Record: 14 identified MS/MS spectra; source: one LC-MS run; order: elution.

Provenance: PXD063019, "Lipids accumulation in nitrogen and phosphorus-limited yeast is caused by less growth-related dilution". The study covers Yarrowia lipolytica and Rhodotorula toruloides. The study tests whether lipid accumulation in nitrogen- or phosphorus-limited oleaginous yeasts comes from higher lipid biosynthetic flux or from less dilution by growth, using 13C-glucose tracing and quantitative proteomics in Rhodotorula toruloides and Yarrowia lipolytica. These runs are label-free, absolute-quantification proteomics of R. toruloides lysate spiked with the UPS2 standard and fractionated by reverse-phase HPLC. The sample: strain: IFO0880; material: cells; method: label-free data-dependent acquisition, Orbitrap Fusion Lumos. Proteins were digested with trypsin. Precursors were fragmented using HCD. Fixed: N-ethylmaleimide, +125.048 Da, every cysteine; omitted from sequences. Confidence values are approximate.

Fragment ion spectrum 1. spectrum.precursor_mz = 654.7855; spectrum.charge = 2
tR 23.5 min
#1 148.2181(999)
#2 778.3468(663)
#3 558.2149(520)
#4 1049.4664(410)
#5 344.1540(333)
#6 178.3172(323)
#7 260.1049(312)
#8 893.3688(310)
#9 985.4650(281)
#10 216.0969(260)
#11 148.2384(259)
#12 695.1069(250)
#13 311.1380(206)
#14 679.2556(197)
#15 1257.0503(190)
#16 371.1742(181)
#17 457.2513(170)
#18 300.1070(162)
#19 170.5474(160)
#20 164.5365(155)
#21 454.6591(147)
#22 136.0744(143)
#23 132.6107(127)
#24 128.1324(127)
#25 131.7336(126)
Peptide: MQGVDPASM(ox)NSR
Probability: 0.90
Mass error: -2.6 ppm
Explained intensity: 31%
Ion assignments:
| m/z | ion |
|---|---|
| 260.1049 | b2 |
| 300.1070 | b3-NH3 |
| 778.3468 | y7 |
| 893.3688 | y8 |
| 985.4650 | y10-CH4SO |
| 1049.4664 | y10 |

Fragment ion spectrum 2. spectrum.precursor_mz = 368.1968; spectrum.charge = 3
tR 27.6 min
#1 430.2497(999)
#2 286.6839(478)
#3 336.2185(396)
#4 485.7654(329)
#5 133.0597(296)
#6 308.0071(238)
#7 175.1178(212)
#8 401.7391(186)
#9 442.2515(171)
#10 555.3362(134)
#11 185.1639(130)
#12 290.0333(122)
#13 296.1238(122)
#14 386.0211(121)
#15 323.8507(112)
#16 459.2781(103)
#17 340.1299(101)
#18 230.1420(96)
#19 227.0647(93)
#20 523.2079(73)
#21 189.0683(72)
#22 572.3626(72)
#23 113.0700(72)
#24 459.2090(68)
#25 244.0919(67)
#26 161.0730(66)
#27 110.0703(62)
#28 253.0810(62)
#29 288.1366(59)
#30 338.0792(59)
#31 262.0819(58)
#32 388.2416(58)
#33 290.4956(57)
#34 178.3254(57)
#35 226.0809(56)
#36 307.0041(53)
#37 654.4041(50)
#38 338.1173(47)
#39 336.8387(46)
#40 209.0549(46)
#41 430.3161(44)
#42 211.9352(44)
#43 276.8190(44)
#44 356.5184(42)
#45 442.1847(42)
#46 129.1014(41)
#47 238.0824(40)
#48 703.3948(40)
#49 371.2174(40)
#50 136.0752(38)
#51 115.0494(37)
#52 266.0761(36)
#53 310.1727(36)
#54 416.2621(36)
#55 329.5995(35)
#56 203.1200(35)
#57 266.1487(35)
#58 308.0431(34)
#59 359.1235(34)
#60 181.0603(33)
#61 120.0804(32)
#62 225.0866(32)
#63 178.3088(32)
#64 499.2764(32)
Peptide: DQGMVLAGRR
Probability: 0.99
Mass error: -2.5 ppm
Explained intensity: 57%
Ion assignments:
| m/z | ion |
|---|---|
| 161.0730 | int(GM-CO) |
| 175.1178 | y1 |
| 189.0683 | int(GM) |
| 226.0809 | b2-H2O |
| 227.0647 | b2-NH3 |
| 230.1420 | y4²⁺ |
| 244.0919 | b2 |
| 286.6839 | y5²⁺ |
| 288.1366 | int(GMV) |
| 336.2185 | y6²⁺ |
| 371.2174 | y3-NH3 |
| 388.2416 | y3 |
| 401.7391 | y7²⁺ |
| 430.2497 | y8²⁺ |
| 442.2515 | y4-NH3 |
| 459.2781 | y4 |
| 485.7654 | y9-NH3²⁺ |
| 555.3362 | y5-NH3 |
| 572.3626 | y5 |
| 654.4041 | y6-NH3 |

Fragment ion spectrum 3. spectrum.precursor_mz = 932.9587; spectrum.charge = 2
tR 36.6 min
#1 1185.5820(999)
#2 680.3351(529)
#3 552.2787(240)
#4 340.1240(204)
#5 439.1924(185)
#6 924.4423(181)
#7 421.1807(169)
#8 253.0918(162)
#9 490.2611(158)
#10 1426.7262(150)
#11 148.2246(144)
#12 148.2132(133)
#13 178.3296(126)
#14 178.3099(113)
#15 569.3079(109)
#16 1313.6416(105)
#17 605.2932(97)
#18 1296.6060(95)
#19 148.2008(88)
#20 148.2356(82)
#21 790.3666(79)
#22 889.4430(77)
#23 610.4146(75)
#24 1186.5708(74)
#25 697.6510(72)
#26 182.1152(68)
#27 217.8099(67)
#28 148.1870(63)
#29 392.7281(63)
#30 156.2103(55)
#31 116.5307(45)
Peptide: DHSVLQPGAAVGQDGGAGTK
Probability: 0.90
Mass error: -2.5 ppm
Explained intensity: 71%
Ion assignments:
| m/z | ion |
|---|---|
| 253.0918 | b2 |
| 340.1240 | b3 |
| 421.1807 | b4-H2O |
| 439.1924 | b4 |
| 490.2611 | y6 |
| 552.2787 | b5 |
| 605.2932 | y7 |
| 680.3351 | b6 |
| 790.3666 | y9 |
| 889.4430 | y10 |
| 924.4423 | p-NH3²⁺ |
| 1185.5820 | y14 |
| 1296.6060 | y15-NH3 |
| 1313.6416 | y15 |
| 1426.7262 | y16 |

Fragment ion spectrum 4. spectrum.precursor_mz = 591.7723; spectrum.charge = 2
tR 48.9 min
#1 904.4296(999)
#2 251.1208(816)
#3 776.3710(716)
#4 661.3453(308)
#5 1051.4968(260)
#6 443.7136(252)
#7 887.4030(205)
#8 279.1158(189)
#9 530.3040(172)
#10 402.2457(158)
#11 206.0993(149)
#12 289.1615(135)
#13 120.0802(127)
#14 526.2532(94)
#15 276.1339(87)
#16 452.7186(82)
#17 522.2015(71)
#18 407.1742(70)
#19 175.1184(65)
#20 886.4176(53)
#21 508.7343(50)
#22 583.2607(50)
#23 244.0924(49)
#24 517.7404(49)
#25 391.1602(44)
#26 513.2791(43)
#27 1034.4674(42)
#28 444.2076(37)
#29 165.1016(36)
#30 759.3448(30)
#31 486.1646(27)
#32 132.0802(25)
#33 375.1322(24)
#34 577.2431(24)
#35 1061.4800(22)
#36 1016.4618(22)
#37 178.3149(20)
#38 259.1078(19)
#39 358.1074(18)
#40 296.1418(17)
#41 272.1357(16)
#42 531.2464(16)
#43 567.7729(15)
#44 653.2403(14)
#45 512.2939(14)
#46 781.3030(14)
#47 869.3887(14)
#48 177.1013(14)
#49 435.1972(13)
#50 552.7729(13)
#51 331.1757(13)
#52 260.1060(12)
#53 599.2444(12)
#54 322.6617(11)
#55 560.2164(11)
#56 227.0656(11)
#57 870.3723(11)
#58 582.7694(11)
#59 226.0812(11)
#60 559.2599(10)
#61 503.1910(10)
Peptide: MFQDMQLNR
Probability: 0.99
Mass error: -1.8 ppm
Explained intensity: 90%
Ion assignments:
| m/z | ion |
|---|---|
| 120.0802 | F immonium |
| 175.1184 | y1 |
| 244.0924 | int(QD) |
| 251.1208 | a2 |
| 260.1060 | int(MQ) |
| 272.1357 | y2-NH3 |
| 276.1339 | int(FQ) |
| 279.1158 | b2 |
| 289.1615 | y2 |
| 322.6617 | y5-NH3²⁺ |
| 331.1757 | y5²⁺ |
| 375.1322 | int(QDM) |
| 391.1602 | int(FQD) |
| 402.2457 | y3 |
| 407.1742 | b3 |
| 443.7136 | y7-H2O²⁺ |
| 444.2076 | y7-NH3²⁺ |
| 452.7186 | y7²⁺ |
| 503.1910 | int(QDMQ) |
| 512.2939 | y4-H2O |
| 513.2791 | y4-NH3 |
| 517.7404 | y8-NH3²⁺ |
| 522.2015 | b4 |
| 526.2532 | y8²⁺ |
| 530.3040 | y4 |
| 582.7694 | p-H2O²⁺ |
| 583.2607 | p-NH3²⁺ |
| 653.2403 | b5 |
| 661.3453 | y5 |
| 759.3448 | y6-NH3 |
| 776.3710 | y6 |
| 781.3030 | b6 |
| 886.4176 | y7-H2O |
| 887.4030 | y7-NH3 |
| 904.4296 | y7 |
| 1034.4674 | y8-NH3 |
| 1051.4968 | y8 |

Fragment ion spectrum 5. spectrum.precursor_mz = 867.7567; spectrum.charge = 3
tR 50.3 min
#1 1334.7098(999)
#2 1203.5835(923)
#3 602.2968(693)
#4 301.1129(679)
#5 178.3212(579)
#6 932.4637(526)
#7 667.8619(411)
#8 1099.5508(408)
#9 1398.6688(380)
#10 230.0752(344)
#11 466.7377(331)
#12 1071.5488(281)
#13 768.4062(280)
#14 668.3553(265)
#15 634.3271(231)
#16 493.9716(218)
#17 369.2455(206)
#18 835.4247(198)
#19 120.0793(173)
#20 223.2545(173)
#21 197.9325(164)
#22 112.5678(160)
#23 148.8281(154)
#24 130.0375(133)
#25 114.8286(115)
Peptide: RTGSAPPTPSFPAMPSSPPSPQHNR
Probability: 0.90
Mass error: -2.7 ppm
Explained intensity: 46%
Ion assignments:
| m/z | ion |
|---|---|
| 120.0793 | F immonium |
| 466.7377 | y8²⁺ |
| 602.2968 | y11²⁺ |
| 634.3271 | b13²⁺ |
| 768.4062 | b8 |
| 835.4247 | y7 |
| 932.4637 | y8 |
| 1099.5508 | b11 |
| 1203.5835 | y11 |
| 1398.6688 | b14 |

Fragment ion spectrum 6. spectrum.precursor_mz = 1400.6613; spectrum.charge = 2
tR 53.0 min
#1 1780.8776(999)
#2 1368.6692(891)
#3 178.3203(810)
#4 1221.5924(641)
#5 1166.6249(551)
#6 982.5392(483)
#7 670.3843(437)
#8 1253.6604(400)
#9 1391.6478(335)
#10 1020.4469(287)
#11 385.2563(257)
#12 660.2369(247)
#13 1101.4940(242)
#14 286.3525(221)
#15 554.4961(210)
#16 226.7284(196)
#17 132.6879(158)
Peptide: M(ox)PNPAASSFTPGGSSAASPSPNTPSTPLR
Probability: 0.90
Mass error: -1.9 ppm
Explained intensity: 72%
Ion assignments:
| m/z | ion |
|---|---|
| 385.2563 | y3 |
| 670.3843 | y6 |
| 982.5392 | y9 |
| 1020.4469 | b10 |
| 1166.6249 | y11 |
| 1221.5924 | y26²⁺ |
| 1253.6604 | y12 |
| 1368.6692 | p-CH4SO²⁺ |
| 1391.6478 | p-H2O²⁺ |
| 1780.8776 | y19 |

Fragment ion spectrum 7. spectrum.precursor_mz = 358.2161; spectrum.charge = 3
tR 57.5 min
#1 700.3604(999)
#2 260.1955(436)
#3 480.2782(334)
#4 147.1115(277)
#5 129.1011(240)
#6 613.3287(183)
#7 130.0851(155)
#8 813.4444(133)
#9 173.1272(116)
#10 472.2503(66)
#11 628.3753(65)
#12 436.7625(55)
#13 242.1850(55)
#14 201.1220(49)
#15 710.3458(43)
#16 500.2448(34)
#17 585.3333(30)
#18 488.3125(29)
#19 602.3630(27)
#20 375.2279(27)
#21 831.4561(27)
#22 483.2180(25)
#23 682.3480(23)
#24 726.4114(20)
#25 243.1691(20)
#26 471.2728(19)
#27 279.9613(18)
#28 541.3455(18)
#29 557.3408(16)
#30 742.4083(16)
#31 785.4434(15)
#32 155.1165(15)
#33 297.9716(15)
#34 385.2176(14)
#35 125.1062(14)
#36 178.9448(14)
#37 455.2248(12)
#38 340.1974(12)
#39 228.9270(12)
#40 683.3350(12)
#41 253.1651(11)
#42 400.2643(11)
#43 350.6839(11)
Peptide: LSIRDLDLK
Probability: 0.99
Mass error: -2.2 ppm
Explained intensity: 57%
Ion assignments:
| m/z | ion |
|---|---|
| 129.1011 | y1-H2O |
| 130.0851 | y1-NH3 |
| 147.1115 | y1 |
| 173.1272 | a2 |
| 201.1220 | b2 |
| 242.1850 | y2-H2O |
| 243.1691 | y2-NH3 |
| 260.1955 | y2 |
| 375.2279 | y3 |
| 385.2176 | int(IRD) |
| 436.7625 | y7²⁺ |
| 471.2728 | y4-NH3 |
| 472.2503 | int(SIRD) |
| 480.2782 | y8²⁺ |
| 488.3125 | y4 |
| 500.2448 | int(RDLD) |
| 557.3408 | a5 |
| 585.3333 | b5 |
| 742.4083 | y6-NH3 |
| 813.4444 | b7 |

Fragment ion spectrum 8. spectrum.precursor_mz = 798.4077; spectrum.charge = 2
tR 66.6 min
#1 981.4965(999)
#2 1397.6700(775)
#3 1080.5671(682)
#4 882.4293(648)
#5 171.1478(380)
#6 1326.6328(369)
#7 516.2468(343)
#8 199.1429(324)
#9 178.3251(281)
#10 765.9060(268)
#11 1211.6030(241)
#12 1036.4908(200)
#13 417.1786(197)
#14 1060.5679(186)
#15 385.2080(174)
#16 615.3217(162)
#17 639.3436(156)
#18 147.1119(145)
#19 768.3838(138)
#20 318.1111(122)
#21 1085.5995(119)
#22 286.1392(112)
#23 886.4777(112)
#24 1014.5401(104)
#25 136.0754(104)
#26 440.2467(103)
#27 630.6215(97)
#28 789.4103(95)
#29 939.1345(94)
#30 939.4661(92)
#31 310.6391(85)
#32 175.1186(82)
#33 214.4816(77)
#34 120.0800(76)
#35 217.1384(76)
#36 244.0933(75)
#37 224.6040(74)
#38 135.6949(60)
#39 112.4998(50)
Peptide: VVADMVVNEYTSLR
Probability: 0.99
Mass error: -1.0 ppm
Explained intensity: 73%
Ion assignments:
| m/z | ion |
|---|---|
| 136.0754 | Y immonium |
| 171.1478 | a2 |
| 175.1186 | y1 |
| 199.1429 | b2 |
| 244.0933 | int(NE) |
| 286.1392 | int(VAD) |
| 318.1111 | int(ADM) |
| 385.2080 | b4 |
| 417.1786 | int(VADM) |
| 516.2468 | b5 |
| 615.3217 | b6 |
| 639.3436 | y5 |
| 768.3838 | y6 |
| 882.4293 | y7 |
| 939.4661 | b9-H2O |
| 981.4965 | y8 |
| 1080.5671 | y9 |
| 1211.6030 | y10 |
| 1326.6328 | y11 |
| 1397.6700 | y12 |

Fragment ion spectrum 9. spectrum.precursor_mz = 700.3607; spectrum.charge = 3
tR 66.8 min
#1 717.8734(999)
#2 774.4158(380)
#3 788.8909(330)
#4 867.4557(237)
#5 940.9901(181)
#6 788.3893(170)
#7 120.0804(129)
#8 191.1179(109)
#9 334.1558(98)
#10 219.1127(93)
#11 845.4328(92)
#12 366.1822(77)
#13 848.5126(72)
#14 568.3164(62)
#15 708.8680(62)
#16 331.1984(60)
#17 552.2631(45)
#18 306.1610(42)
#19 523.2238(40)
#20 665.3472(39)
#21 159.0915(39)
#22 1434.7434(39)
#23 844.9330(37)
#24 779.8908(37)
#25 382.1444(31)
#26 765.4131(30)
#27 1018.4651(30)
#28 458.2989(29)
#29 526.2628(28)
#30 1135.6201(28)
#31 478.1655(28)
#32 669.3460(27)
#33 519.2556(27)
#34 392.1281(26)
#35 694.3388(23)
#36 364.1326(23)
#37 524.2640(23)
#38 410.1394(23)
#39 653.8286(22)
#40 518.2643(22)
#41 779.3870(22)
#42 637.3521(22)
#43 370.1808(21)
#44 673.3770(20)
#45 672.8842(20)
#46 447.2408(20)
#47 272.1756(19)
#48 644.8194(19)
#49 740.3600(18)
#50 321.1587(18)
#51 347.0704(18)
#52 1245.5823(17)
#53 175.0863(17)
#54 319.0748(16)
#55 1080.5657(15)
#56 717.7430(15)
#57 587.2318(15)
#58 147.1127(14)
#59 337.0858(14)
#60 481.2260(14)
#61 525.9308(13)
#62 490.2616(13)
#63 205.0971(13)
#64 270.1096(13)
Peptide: AFFWLPSDGTEPHRPTIK
Probability: 0.99
Mass error: -1.6 ppm
Explained intensity: 68%
Ion assignments:
| m/z | ion |
|---|---|
| 120.0804 | F immonium |
| 147.1127 | y1 |
| 159.0915 | W immonium |
| 191.1179 | a2 |
| 219.1127 | b2 |
| 306.1610 | int(FW-CO) |
| 334.1558 | int(FW) |
| 366.1822 | b3 |
| 447.2408 | int(FWL) |
| 458.2989 | y4 |
| 481.2260 | int(FFW) |
| 524.2640 | a4 |
| 552.2631 | b4 |
| 568.3164 | y10²⁺ |
| 587.2318 | int(PSDGTE) |
| 637.3521 | a5 |
| 665.3472 | b5 |
| 669.3460 | y12²⁺ |
| 708.8680 | y13-H2O²⁺ |
| 717.8734 | y13²⁺ |
| 765.4131 | y14-H2O²⁺ |
| 774.4158 | y14²⁺ |
| 848.5126 | y7 |
| 867.4557 | y15²⁺ |
| 940.9901 | y16²⁺ |
| 1135.6201 | y10 |
| 1434.7434 | y13 |

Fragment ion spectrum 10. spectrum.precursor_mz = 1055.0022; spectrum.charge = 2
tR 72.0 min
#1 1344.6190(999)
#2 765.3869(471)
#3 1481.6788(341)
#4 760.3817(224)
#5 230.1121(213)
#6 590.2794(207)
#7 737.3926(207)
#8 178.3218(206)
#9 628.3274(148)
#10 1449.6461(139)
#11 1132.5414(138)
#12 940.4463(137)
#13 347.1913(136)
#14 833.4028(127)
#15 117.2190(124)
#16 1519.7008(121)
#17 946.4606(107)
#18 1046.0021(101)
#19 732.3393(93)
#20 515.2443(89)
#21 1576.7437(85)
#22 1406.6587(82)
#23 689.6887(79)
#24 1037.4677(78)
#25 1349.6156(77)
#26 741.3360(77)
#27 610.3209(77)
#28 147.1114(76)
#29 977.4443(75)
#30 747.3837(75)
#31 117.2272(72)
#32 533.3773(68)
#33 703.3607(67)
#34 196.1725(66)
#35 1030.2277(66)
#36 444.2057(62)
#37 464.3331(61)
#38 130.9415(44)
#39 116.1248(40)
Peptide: TQVDALHPDWWGLGGEAEK
Probability: 0.99
Mass error: -3.1 ppm
Explained intensity: 78%
Ion assignments:
| m/z | ion |
|---|---|
| 147.1114 | y1 |
| 230.1121 | b2 |
| 347.1913 | y3 |
| 444.2057 | b4 |
| 515.2443 | b5 |
| 590.2794 | y6 |
| 610.3209 | b6-H2O |
| 628.3274 | b6 |
| 703.3607 | y7 |
| 732.3393 | y13-H2O²⁺ |
| 737.3926 | a7 |
| 741.3360 | y13²⁺ |
| 747.3837 | b7-H2O |
| 760.3817 | y8 |
| 765.3869 | b7 |
| 833.4028 | y15²⁺ |
| 940.4463 | y17²⁺ |
| 946.4606 | y9 |
| 1046.0021 | p-H2O²⁺ |
| 1132.5414 | y10 |
| 1344.6190 | y12 |
| 1349.6156 | b11 |
| 1406.6587 | b12 |
| 1481.6788 | y13 |
| 1576.7437 | b14 |

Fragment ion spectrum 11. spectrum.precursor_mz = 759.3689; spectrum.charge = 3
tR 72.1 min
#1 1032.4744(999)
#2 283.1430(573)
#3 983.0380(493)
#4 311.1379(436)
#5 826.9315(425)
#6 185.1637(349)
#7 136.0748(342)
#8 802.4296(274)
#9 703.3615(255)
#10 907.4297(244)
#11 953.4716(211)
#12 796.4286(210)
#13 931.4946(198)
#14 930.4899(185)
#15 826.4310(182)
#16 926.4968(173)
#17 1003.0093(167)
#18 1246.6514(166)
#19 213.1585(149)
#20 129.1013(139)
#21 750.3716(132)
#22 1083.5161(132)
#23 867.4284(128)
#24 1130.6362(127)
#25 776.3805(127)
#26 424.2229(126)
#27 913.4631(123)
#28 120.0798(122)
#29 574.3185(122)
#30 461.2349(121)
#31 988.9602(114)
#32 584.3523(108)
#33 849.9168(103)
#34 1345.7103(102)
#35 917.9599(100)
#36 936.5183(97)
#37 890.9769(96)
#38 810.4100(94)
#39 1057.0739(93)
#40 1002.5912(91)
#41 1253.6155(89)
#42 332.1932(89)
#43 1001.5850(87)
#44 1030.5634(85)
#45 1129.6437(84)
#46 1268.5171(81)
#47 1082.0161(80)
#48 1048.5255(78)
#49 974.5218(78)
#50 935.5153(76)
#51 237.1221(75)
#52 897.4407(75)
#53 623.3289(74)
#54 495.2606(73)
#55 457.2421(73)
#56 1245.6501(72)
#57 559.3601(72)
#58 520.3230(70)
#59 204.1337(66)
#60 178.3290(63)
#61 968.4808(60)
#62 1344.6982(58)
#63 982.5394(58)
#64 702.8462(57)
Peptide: LVSYDFFVEQHDPDAPQLR
Probability: 0.99
Mass error: -2.7 ppm
Explained intensity: 32%
Ion assignments:
| m/z | ion |
|---|---|
| 120.0798 | F immonium |
| 136.0748 | Y immonium |
| 185.1637 | a2 |
| 213.1585 | b2 |
| 584.3523 | y5 |
| 702.8462 | y12²⁺ |
| 776.3805 | y13²⁺ |
| 796.4286 | y7 |
| 849.9168 | y14²⁺ |
| 907.4297 | y15²⁺ |
| 953.4716 | b8-H2O |
| 988.9602 | y16²⁺ |
| 1032.4744 | y17²⁺ |
| 1048.5255 | y9 |
| 1082.0161 | y18²⁺ |

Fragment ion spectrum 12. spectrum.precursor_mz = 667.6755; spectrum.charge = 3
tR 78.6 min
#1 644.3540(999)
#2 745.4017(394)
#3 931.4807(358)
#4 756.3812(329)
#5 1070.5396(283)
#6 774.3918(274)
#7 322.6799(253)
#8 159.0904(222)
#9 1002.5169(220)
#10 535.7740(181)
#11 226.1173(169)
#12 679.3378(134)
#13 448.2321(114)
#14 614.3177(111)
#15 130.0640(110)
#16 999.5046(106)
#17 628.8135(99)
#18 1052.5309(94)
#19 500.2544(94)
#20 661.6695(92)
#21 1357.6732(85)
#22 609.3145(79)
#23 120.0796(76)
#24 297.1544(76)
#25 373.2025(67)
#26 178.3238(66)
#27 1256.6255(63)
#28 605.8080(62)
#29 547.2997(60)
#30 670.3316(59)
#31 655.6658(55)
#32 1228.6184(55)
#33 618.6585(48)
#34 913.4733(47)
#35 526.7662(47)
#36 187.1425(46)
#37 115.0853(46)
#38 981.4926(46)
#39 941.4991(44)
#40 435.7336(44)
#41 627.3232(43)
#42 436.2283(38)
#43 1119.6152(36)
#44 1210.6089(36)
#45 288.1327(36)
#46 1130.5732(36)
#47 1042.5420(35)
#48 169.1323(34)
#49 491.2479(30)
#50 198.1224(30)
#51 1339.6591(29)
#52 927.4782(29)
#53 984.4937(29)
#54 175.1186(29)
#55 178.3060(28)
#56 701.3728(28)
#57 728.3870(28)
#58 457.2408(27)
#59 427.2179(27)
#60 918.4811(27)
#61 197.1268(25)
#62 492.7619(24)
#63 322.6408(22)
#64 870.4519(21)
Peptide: EPRPFFPQAWTPVAAMR
Probability: 0.99
Mass error: -2.2 ppm
Explained intensity: 90%
Ion assignments:
| m/z | ion |
|---|---|
| 120.0796 | F immonium |
| 159.0904 | W immonium |
| 169.1323 | int(PV-CO) |
| 175.1186 | y1 |
| 197.1268 | int(PV) |
| 198.1224 | int(PQ-CO) |
| 226.1173 | int(PQ) |
| 288.1327 | int(WT) |
| 297.1544 | int(PQA) |
| 322.6799 | y6²⁺ |
| 373.2025 | y7²⁺ |
| 427.2179 | b7-H2O²⁺ |
| 436.2283 | b7²⁺ |
| 448.2321 | y4 |
| 457.2408 | y8-H2O²⁺ |
| 491.2479 | b8-H2O²⁺ |
| 492.7619 | y9-H2O²⁺ |
| 500.2544 | b8²⁺ |
| 526.7662 | b9-H2O²⁺ |
| 535.7740 | b9²⁺ |
| 547.2997 | y5 |
| 605.8080 | y11-NH3²⁺ |
| 609.3145 | b5-H2O |
| 614.3177 | y11²⁺ |
| 627.3232 | b5 |
| 628.8135 | b10²⁺ |
| 644.3540 | y6 |
| 661.6695 | p-H2O³⁺ |
| 670.3316 | b11-H2O²⁺ |
| 679.3378 | b11²⁺ |
| 745.4017 | y7 |
| 756.3812 | b6-H2O |
| 774.3918 | b6 |
| 913.4733 | y8-H2O |
| 927.4782 | y16-H2O²⁺ |
| 931.4807 | y8 |
| 981.4926 | b8-H2O |
| 999.5046 | b8 |
| 1002.5169 | y9 |
| 1042.5420 | a9 |
| 1052.5309 | b9-H2O |
| 1070.5396 | b9 |
| 1130.5732 | y10 |
| 1210.6089 | y11-NH3 |
| 1228.6184 | a10 |
| 1256.6255 | b10 |
| 1339.6591 | b11-H2O |
| 1357.6732 | b11 |

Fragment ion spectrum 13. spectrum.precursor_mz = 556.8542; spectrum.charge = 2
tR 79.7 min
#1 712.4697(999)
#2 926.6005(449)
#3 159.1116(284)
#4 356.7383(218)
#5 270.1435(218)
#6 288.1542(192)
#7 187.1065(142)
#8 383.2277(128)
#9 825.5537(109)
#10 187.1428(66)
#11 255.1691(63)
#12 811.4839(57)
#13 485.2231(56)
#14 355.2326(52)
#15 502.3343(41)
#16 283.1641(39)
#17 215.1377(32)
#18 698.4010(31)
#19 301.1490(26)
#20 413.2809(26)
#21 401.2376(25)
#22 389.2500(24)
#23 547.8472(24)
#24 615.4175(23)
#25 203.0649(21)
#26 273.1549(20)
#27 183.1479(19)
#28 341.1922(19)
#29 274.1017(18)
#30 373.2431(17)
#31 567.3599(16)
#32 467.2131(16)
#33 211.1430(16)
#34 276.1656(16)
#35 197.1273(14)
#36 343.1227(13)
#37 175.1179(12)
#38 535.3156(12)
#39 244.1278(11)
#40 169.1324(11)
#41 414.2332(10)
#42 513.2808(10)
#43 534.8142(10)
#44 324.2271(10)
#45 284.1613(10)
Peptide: SVTLPILLTR
Probability: 0.99
Mass error: -2.4 ppm
Explained intensity: 86%
Ion assignments:
| m/z | ion |
|---|---|
| 159.1116 | a2 |
| 175.1179 | y1 |
| 183.1479 | int(LP-CO) |
| 187.1065 | b2 |
| 187.1428 | int(TL-CO) |
| 197.1273 | int(TL-H2O) |
| 211.1430 | int(LP) |
| 215.1377 | int(TL) |
| 270.1435 | b3-H2O |
| 276.1656 | y2 |
| 288.1542 | b3 |
| 324.2271 | int(LPI) |
| 356.7383 | y6²⁺ |
| 373.2431 | a4 |
| 383.2277 | b4-H2O |
| 389.2500 | y3 |
| 401.2376 | b4 |
| 413.2809 | y7²⁺ |
| 502.3343 | y4 |
| 547.8472 | p-H2O²⁺ |
| 615.4175 | y5 |
| 712.4697 | y6 |
| 825.5537 | y7 |
| 926.6005 | y8 |

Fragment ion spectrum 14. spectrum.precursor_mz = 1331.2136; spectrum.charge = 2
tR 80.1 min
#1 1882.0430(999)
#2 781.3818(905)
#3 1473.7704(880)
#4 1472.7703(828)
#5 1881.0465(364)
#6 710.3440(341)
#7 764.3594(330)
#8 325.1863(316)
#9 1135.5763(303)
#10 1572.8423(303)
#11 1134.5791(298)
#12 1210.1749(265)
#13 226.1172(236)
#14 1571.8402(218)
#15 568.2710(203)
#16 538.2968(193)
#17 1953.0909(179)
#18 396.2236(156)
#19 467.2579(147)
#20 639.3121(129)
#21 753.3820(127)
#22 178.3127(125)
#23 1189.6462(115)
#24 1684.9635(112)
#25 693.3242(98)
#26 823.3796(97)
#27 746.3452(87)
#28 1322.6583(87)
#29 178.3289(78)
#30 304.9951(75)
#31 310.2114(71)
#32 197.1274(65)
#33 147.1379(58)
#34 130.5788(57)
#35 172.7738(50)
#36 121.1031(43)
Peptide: NEPQVAAAPVIVPLQPTIAEQNAYK
Probability: 0.90
Mass error: -1.8 ppm
Explained intensity: 74%
Ion assignments:
| m/z | ion |
|---|---|
| 197.1274 | int(PV) |
| 226.1172 | int(PQ) |
| 310.2114 | int(PVI) |
| 325.1863 | int(PQV) |
| 396.2236 | int(PQVA) |
| 467.2579 | int(PQVAA) |
| 538.2968 | int(PQVAAA) |
| 568.2710 | b5 |
| 639.3121 | b6 |
| 693.3242 | b7-NH3 |
| 710.3440 | b7 |
| 753.3820 | a8 |
| 764.3594 | b8-NH3 |
| 781.3818 | b8 |
| 1134.5791 | y10 |
| 1135.5763 | y10 isotope |
| 1189.6462 | b12 |
| 1472.7703 | y13 |
| 1473.7704 | y13 isotope |
| 1571.8402 | y14 |
| 1572.8423 | y14 isotope |
| 1881.0465 | y17 |